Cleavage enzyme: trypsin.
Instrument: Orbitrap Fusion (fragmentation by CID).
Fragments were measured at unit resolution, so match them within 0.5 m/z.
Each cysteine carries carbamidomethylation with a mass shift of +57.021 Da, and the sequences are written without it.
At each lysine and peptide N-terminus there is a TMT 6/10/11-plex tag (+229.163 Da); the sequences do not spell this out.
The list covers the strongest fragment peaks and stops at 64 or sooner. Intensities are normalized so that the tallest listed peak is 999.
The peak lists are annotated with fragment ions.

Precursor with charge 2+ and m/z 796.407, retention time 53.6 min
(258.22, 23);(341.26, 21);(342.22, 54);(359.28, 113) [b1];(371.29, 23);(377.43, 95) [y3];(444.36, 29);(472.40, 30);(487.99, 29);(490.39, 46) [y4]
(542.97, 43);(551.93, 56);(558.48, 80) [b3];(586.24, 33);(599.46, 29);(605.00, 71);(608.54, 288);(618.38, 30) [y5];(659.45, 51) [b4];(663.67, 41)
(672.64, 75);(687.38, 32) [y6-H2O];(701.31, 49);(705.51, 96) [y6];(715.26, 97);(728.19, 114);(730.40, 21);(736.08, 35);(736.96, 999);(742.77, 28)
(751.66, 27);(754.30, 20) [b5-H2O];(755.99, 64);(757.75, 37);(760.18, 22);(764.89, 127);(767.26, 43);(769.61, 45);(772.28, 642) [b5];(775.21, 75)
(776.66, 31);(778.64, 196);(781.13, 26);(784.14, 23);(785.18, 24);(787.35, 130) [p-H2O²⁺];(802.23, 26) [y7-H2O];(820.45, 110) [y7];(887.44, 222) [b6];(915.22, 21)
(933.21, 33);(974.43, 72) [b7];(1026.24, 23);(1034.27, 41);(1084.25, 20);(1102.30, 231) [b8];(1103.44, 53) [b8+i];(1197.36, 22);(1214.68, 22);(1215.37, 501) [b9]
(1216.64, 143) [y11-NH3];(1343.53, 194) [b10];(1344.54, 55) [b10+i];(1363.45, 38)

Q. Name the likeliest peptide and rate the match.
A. EAQTLDSQIQET (prob. 0.99)

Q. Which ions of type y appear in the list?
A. y3, y4, y5, y6 and y7.

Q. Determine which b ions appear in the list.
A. b1, b3, b4, b5, b6, b7, b8, b9 and b10.

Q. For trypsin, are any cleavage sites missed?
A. None present.